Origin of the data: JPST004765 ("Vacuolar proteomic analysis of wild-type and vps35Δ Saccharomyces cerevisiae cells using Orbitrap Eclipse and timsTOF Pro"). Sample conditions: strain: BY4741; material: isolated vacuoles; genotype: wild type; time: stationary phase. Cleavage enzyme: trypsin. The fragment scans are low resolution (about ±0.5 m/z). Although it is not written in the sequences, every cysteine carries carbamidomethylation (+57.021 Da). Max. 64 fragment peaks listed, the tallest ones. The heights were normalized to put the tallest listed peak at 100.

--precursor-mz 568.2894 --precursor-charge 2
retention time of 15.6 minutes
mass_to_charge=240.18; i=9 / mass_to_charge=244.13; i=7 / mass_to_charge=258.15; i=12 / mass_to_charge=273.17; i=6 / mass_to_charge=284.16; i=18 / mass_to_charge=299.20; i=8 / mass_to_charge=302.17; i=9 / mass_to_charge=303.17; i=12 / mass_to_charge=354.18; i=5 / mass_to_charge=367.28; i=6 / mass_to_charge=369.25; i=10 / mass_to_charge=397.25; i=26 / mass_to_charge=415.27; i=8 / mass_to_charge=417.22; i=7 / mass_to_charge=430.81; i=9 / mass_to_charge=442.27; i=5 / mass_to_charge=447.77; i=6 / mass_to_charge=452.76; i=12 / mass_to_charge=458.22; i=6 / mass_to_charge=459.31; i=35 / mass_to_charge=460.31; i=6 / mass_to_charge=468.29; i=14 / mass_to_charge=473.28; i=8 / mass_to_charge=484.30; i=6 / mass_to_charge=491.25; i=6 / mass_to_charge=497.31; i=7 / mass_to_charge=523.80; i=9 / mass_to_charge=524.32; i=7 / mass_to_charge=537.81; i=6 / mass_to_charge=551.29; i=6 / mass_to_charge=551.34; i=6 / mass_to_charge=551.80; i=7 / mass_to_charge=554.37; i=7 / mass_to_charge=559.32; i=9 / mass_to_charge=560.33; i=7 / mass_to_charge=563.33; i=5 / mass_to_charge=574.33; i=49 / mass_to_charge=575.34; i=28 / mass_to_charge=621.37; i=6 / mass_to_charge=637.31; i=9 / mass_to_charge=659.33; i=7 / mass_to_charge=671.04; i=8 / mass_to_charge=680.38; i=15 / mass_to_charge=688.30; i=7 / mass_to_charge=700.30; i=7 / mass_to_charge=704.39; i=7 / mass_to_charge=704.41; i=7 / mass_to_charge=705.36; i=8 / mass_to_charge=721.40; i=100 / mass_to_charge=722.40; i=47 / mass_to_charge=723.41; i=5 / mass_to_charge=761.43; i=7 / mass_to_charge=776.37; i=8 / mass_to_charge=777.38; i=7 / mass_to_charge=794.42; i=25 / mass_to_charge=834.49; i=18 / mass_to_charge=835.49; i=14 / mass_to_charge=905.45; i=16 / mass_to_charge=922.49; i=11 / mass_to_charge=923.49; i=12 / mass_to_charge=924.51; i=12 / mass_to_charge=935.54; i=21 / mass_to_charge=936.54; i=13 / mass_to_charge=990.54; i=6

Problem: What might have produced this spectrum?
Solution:
* AETLFDNGIR	99%

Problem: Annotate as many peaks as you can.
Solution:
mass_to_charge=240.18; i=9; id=unassigned / mass_to_charge=244.13; i=7; id=unassigned / mass_to_charge=258.15; i=12; id=unassigned / mass_to_charge=273.17; i=6; id=unassigned / mass_to_charge=284.16; i=18; id=b3-18 / mass_to_charge=299.20; i=8; id=unassigned / mass_to_charge=302.17; i=9; id=b3 / mass_to_charge=303.17; i=12; id=unassigned / mass_to_charge=354.18; i=5; id=unassigned / mass_to_charge=367.28; i=6; id=unassigned / mass_to_charge=369.25; i=10; id=unassigned / mass_to_charge=397.25; i=26; id=b4-18 / mass_to_charge=415.27; i=8; id=b4 / mass_to_charge=417.22; i=7; id=unassigned / mass_to_charge=430.81; i=9; id=unassigned / mass_to_charge=442.27; i=5; id=y4-17 / mass_to_charge=447.77; i=6; id=unassigned / mass_to_charge=452.76; i=12; id=unassigned / mass_to_charge=458.22; i=6; id=unassigned / mass_to_charge=459.31; i=35; id=y4 / mass_to_charge=460.31; i=6; id=y4 13C / mass_to_charge=468.29; i=14; id=y8^2+ / mass_to_charge=473.28; i=8; id=unassigned / mass_to_charge=484.30; i=6; id=unassigned / mass_to_charge=491.25; i=6; id=unassigned / mass_to_charge=497.31; i=7; id=unassigned / mass_to_charge=523.80; i=9; id=y9-18^2+ / mass_to_charge=524.32; i=7; id=unassigned / mass_to_charge=537.81; i=6; id=unassigned / mass_to_charge=551.29; i=6; id=unassigned / mass_to_charge=551.34; i=6; id=unassigned / mass_to_charge=551.80; i=7; id=unassigned / mass_to_charge=554.37; i=7; id=unassigned / mass_to_charge=559.32; i=9; id=parent-18^2+ / mass_to_charge=560.33; i=7; id=unassigned / mass_to_charge=563.33; i=5; id=unassigned / mass_to_charge=574.33; i=49; id=y5 / mass_to_charge=575.34; i=28; id=unassigned / mass_to_charge=621.37; i=6; id=unassigned / mass_to_charge=637.31; i=9; id=unassigned / mass_to_charge=659.33; i=7; id=b6-18 / mass_to_charge=671.04; i=8; id=unassigned / mass_to_charge=680.38; i=15; id=unassigned / mass_to_charge=688.30; i=7; id=unassigned / mass_to_charge=700.30; i=7; id=unassigned / mass_to_charge=704.39; i=7; id=unassigned / mass_to_charge=704.41; i=7; id=y6-17 / mass_to_charge=705.36; i=8; id=unassigned / mass_to_charge=721.40; i=100; id=y6 / mass_to_charge=722.40; i=47; id=y6 13C / mass_to_charge=723.41; i=5; id=unassigned / mass_to_charge=761.43; i=7; id=unassigned / mass_to_charge=776.37; i=8; id=unassigned / mass_to_charge=777.38; i=7; id=unassigned / mass_to_charge=794.42; i=25; id=unassigned / mass_to_charge=834.49; i=18; id=y7 / mass_to_charge=835.49; i=14; id=unassigned / mass_to_charge=905.45; i=16; id=unassigned / mass_to_charge=922.49; i=11; id=unassigned / mass_to_charge=923.49; i=12; id=unassigned / mass_to_charge=924.51; i=12; id=unassigned / mass_to_charge=935.54; i=21; id=y8 / mass_to_charge=936.54; i=13; id=y8 13C / mass_to_charge=990.54; i=6; id=unassigned

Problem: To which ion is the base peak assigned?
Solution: You are looking at y6 at m/z 721.40, which corresponds to the last 6 residues (FDNGIR), charge 1+.

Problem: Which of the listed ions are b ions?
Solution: b3 and b4.